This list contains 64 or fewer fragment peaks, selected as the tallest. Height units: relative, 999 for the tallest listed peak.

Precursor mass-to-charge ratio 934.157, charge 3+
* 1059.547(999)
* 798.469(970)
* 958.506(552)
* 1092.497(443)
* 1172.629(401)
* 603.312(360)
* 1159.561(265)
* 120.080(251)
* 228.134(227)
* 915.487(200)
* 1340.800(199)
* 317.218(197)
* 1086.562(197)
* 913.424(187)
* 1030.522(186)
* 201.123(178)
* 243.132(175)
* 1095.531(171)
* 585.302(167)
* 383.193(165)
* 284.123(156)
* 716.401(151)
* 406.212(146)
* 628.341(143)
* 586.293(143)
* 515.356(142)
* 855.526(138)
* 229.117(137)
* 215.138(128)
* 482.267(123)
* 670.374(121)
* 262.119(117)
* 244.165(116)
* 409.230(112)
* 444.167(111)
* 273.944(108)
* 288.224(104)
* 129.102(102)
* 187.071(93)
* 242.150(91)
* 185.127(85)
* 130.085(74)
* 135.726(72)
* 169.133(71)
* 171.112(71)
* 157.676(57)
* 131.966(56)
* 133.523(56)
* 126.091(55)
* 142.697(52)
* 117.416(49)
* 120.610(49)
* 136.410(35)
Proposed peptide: ELFNVIQADEIGADIITC[Carbamidomethyl]PADVVK[Acetyl]K
Conf.: 85%
Monoisotopic mass: 2799.4364 Da
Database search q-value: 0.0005
Fragment matches:
  317.218 y2
  515.356 y4
  798.469 y7
  958.506 y8
  1059.547 y9
  1172.629 y10
  243.132 b2
  603.312 b5
  716.401 b6
  915.487 b8
  1030.522 b9
  1159.561 b10
  129.102 y1-H2O
  130.085 y1-NH3
  585.302 b5-H2O
  586.293 b5-NH3
  215.138 a2
  171.112 internal-IG
  187.071 internal-AD
  201.123 internal-DI-CO
  229.117 internal-DI
  242.150 internal-IQ
  262.119 internal-FN
  284.123 internal-PAD
  383.193 internal-PADV
  120.080 imm. F
  126.091 imm. K(ac)-NH3

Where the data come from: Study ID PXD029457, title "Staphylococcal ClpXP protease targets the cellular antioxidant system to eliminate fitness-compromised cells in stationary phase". The biological source of the sample is Staphylococcus aureus. The digest was prepared with trypsin. Measurements were performed with Orbitrap Fusion Lumos as the instrument.